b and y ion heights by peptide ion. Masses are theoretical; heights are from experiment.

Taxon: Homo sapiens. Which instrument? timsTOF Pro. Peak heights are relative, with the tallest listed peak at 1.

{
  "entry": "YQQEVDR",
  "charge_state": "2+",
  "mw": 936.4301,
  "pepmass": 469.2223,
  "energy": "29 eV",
  "peak_mz": [646.3155,290.1459,292.1292,774.3741,518.2569,420.1878,389.2143,648.2988],
  "RelativeIntensity": [1.00,0.86,0.58,0.58,0.55,0.54,0.51,0.27],
  "ann": ["y5","y2","b2","y6","y4","b3","y3","b5"]
}

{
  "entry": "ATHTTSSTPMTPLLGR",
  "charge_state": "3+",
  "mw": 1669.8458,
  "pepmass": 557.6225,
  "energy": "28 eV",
  "peak_mz": [328.7081,656.4090,787.3581,686.3104,580.3106,787.4495,411.1987,1072.5819],
  "RelativeIntensity": [1.00,0.74,0.66,0.65,0.64,0.63,0.58,0.32],
  "ann": ["y6++","y6","b8","b7","y11++","y7","b4","y10"]
}

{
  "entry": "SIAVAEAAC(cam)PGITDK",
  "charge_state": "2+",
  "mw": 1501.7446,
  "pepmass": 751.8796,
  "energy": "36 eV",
  "peak_mz": [272.1605,642.3457,630.3457,1132.5303,932.4506,861.4135,790.3763,1061.4932,371.2289,571.3086,1241.6195,1302.6359,713.3828,1231.5988,1140.5718],
  "RelativeIntensity": [1.00,0.83,0.78,0.75,0.73,0.70,0.66,0.60,0.56,0.56,0.51,0.50,0.43,0.43,0.34],
  "ann": ["b3","b7","y6","y11","y9","y8","y7","y10","b4","b6","b13","y13","b8","y12","b12"]
}

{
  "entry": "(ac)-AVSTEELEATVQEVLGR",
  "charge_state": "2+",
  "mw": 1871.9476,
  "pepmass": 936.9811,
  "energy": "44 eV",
  "peak_mz": [573.3355,401.2031,901.5101,300.1554,972.4520,444.2929,232.1404,659.2883,901.4149,1101.5898,345.2245,1343.7166,530.2457,701.3940,800.4625,1214.6740,772.3723,972.5473],
  "RelativeIntensity": [1.00,0.71,0.71,0.70,0.66,0.66,0.59,0.56,0.56,0.54,0.50,0.47,0.45,0.37,0.35,0.25,0.14,0.14],
  "ann": ["y5","b4","y8","b3","b9","y4","y2","b6","b8","y10","y3","y12","b5","y6","y7","y11","b7","y9"]
}

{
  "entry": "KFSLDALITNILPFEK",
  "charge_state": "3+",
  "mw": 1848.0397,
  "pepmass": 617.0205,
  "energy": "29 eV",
  "peak_mz": [520.2766,888.5189,591.3137,662.3508,775.4349,363.2027,746.4447,989.5666,961.5353,633.3607,1103.6095,687.3874],
  "RelativeIntensity": [1.00,0.51,0.46,0.46,0.43,0.38,0.38,0.38,0.33,0.32,0.26,0.18],
  "ann": ["y4","b8","b5","b6","b7","b3","y6","b9","y8","y5","b10","y12++"]
}

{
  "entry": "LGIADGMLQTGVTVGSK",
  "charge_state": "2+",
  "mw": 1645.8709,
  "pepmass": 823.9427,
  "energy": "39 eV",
  "peak_mz": [658.3229,491.2824,1363.6886,291.1663,989.5626,1120.6030,284.1969,876.4785,355.2340,1177.6245,470.2609,647.3723,1156.6030,527.2824,771.4069,1000.5132,748.4199,590.3508,1292.6515],
  "RelativeIntensity": [1.00,0.75,0.68,0.66,0.66,0.65,0.63,0.60,0.54,0.52,0.49,0.48,0.48,0.39,0.39,0.37,0.30,0.30,0.15],
  "ann": ["b7","y5","y14","y3","y10","y11","b3","y9","b4","y12","b5","y7","b12","b6","b8","b10","y8","y6","y13"]
}

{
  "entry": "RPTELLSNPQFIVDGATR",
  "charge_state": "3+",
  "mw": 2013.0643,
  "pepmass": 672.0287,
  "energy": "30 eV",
  "peak_mz": [618.3206,878.4730,552.2958,731.4046,504.7773,519.2521,911.4945,642.3408,597.3355,710.4196,797.4516,404.2252,568.8066,399.2294,1103.5844,439.7402,276.1666,254.1611,1008.5472,748.4170,1006.5316,1136.6058,366.2060,484.2514,347.2037,929.4889,456.2509,609.3173,1283.6743,1217.6273],
  "RelativeIntensity": [1.00,0.95,0.59,0.49,0.41,0.36,0.31,0.31,0.26,0.23,0.22,0.22,0.14,0.13,0.12,0.12,0.10,0.10,0.09,0.08,0.08,0.08,0.08,0.08,0.07,0.07,0.06,0.05,0.04,0.04],
  "ann": ["y6","y8","y10++","y7","b9++","y5","b8","b11++","b5","b6","b7","y4","b10++","b7++","y10","y8++","y2","b2","b9","b13++","y9","b10","y7++","b4","y3","y17++","b8++","y11++","b11","y11"]
}

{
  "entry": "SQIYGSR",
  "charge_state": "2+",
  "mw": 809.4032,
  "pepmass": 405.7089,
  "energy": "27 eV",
  "peak_mz": [595.3198,329.1819,723.3784,482.2358,216.0979,319.1725,262.1510],
  "RelativeIntensity": [1.00,0.43,0.33,0.25,0.24,0.20,0.16],
  "ann": ["y5","b3","y6","y4","b2","y3","y2"]
}

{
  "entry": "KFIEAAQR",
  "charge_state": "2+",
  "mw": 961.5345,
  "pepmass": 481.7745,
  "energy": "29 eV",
  "peak_mz": [687.3784,834.4468,574.2944,445.2518,276.1707,374.2146,518.2973,389.2547,660.3715,589.3344],
  "RelativeIntensity": [1.00,0.97,0.93,0.83,0.42,0.32,0.30,0.25,0.20,0.19],
  "ann": ["y6","y7","y5","y4","b2","y3","b4","b3","b6","b5"]
}

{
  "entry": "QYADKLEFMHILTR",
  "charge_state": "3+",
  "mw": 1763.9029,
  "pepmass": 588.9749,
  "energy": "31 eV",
  "peak_mz": [320.2005,737.3978,917.5026,363.1663,639.3937,502.3347,389.2507,523.7762,644.3657,580.3182,459.2549,818.9294,1159.6293,632.2950,770.4341,1046.5452,701.8792,606.2882],
  "RelativeIntensity": [1.00,0.91,0.69,0.66,0.63,0.47,0.46,0.45,0.45,0.43,0.40,0.39,0.39,0.36,0.35,0.30,0.27,0.16],
  "ann": ["y5++","y12++","y7","b3","y5","y4","y3","y8++","y10++","y9++","y7++","y13++","y9","b10++","y6","y8","y11++","b5"]
}